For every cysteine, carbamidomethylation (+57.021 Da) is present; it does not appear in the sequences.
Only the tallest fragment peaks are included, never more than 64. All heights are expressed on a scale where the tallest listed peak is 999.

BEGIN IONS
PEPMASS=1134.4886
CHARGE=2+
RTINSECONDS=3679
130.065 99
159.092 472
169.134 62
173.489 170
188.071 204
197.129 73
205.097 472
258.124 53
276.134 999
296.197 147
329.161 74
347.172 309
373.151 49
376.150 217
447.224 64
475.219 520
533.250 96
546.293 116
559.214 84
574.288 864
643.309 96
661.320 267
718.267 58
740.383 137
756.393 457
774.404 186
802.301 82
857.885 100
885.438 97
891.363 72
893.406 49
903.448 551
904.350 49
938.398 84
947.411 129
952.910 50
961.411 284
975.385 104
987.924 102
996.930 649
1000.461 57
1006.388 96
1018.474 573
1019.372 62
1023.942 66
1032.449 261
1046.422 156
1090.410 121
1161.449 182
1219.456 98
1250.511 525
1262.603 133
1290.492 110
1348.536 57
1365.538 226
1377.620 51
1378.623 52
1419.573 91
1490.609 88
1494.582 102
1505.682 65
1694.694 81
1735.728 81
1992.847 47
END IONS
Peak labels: {"159.092": "Imm-W", "169.134": "int PV-CO", "197.129": "int PV", "205.097": "y1", "258.124": "y2-H2O", "276.134": "y2", "296.197": "int PVV", "329.161": "y3-H2O", "347.172": "y3", "373.151": "int DWA", "376.150": "b3", "447.224": "a4", "475.219": "b4", "533.250": "y4", "546.293": "a5", "574.288": "b5", "643.309": "b6-H2O", "661.320": "b6", "718.267": "int PFDQDD", "756.393": "b7-H2O", "774.404": "b7", "885.438": "b8-H2O", "891.363": "y7", "903.448": "b8", "1000.461": "b9-H2O", "1006.388": "y8", "1018.474": "b9", "1250.511": "y10", "1262.603": "b11", "1365.538": "y11", "1377.620": "b12", "1378.623": "b12 13C", "1494.582": "y12", "1505.682": "b13", "1694.694": "y14", "1735.728": "b15", "1992.847": "b17"}
Best candidate: DYPVVSIEDPFDQDDWAAW (near certain, 99%)
Chemical formula: C105H138N22O35
Mass error: -3.0 ppm
Bonds covered: 14 of 18
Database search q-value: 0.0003
Protein match: Gamma-enolase (ENO2, P09104)
Measured neutral mass: 2266.963 Da
Specificity: one end was not made by the enzyme
Stretches of unproven order: D1-P3, P10-F11

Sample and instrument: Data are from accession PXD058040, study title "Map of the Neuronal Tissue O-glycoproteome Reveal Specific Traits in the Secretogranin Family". This one is from Homo sapiens. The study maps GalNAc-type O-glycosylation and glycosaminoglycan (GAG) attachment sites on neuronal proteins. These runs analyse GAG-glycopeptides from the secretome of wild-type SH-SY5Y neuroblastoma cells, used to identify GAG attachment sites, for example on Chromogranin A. Experimental condition: strain: SH-SY5Y; material: conditioned culture medium (secretome); genotype: wild type; medium: serum-free RPMI. Proteins were subjected to digestion with trypsin. Fragmentation was carried out by HCD, with Orbitrap Fusion as the instrument.